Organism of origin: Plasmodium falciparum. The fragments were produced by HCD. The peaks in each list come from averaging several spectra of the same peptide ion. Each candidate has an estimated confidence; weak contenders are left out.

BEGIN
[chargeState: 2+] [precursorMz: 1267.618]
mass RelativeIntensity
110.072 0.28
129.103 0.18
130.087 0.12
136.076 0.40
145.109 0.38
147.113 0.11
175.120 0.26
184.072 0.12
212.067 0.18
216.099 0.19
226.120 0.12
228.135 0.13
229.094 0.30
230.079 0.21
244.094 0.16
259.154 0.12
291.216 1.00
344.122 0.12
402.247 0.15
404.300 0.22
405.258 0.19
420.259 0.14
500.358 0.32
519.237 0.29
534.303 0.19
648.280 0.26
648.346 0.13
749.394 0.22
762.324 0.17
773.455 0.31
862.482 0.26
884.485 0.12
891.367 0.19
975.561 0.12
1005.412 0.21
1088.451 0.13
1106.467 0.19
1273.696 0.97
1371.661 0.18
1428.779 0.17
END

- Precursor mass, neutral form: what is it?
  From (m/z − 1.00728) × 2 we get 2533.221 Da.

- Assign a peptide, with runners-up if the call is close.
  1. (itraq4)-MNEENENTPVEQILTNNEK(itraq4) - 99%

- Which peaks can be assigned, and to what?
  145.11 → cleaved tag
216.10 → internal NT
229.09 → internal NN
244.09 → internal NE
291.22 → y1
402.25 → y2-H2O
420.26 → y2
519.24 → b3
534.30 → y3
648.28 → b4
648.35 → y4
749.39 → y5
762.32 → b5
862.48 → y6
891.37 → b6
975.56 → y7
1005.41 → b7
1088.45 → b8-H2O
1106.47 → b8
1428.78 → y11

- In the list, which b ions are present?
  b3, b4, b5, b6, b7 and b8.